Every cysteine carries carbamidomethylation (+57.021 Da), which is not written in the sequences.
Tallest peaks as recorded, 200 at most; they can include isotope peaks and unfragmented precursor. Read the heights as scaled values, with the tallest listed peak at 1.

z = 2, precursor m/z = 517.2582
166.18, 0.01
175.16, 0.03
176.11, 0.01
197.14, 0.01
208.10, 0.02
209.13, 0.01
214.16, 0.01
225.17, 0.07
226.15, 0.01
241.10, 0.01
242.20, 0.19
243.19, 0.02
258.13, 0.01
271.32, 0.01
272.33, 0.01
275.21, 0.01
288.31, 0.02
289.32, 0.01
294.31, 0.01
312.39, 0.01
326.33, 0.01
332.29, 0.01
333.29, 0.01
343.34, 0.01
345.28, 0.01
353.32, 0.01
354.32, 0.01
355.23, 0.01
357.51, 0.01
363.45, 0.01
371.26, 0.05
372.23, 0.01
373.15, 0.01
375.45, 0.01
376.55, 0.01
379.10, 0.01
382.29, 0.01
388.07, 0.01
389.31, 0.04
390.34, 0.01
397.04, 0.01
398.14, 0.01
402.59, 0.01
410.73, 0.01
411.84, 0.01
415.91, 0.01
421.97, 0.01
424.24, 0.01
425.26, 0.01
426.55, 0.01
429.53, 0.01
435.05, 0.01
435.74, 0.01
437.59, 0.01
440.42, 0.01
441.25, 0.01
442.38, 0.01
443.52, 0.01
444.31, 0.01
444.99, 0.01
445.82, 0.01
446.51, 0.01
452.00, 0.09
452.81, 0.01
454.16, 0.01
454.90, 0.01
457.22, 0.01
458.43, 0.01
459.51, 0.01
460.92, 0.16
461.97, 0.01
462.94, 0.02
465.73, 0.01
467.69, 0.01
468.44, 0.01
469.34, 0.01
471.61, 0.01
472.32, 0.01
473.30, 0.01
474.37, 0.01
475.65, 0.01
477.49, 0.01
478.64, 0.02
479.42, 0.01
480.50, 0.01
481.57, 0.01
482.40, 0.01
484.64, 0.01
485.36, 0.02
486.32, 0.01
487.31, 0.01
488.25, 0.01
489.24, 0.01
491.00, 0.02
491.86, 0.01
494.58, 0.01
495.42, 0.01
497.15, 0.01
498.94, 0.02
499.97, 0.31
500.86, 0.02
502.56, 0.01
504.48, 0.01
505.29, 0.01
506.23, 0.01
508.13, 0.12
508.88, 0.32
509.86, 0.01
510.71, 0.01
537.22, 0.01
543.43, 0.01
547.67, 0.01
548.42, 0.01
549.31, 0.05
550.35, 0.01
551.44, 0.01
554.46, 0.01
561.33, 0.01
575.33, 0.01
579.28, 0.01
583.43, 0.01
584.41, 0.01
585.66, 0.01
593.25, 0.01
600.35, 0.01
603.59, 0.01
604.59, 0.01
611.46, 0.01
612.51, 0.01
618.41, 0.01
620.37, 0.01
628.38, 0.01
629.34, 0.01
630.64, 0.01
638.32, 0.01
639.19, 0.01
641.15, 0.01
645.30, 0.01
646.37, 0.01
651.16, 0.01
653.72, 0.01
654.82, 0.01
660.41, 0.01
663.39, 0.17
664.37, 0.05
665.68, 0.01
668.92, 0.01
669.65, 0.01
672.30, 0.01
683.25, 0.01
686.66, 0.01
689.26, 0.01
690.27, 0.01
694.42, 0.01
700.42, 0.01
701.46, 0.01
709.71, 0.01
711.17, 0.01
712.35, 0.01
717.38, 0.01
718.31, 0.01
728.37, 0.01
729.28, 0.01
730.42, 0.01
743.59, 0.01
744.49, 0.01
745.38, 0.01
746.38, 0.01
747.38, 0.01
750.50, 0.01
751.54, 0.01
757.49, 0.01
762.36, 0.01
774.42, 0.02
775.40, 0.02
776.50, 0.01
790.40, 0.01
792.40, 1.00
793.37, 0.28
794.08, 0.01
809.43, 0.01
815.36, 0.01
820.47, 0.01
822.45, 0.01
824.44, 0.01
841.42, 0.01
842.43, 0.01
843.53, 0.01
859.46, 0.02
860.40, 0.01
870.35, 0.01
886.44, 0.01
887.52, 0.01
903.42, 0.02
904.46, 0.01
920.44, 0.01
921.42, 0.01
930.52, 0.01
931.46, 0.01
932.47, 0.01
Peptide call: LQENCTIR
Confidence: secure, 99%
Modified residues: only the fixed ones; Mass error: -0.4 ppm; Bond coverage: 7 of 7; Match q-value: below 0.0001; Order not shown by the fragments: none
Assigned peaks: 175.16: y1, 225.17: b2-NH3, 242.20: b2, 288.31: y2, 389.31: y3, 390.34: y3 iso1, 452.00: y7-H2O++, 460.92: y7++, 485.36: b4, 486.32: b4 iso1, 508.13: precursor-H2O++, 549.31: y4, 550.35: y4 iso1, 663.39: y5, 664.37: y5 iso1, 792.40: y6, 793.37: y6 iso1, 903.42: y7-NH3, 904.46: y7-NH3 iso1

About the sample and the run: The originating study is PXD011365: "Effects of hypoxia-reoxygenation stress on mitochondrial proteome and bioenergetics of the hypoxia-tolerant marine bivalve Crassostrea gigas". Sample organism: Magallana gigas. Sample details: material: gill mitochondria; extract: phosphoprotein-enriched mitochondrial proteins. Cleavage enzyme: trypsin. Fragment masses are of low resolution, good to about 0.5 m/z.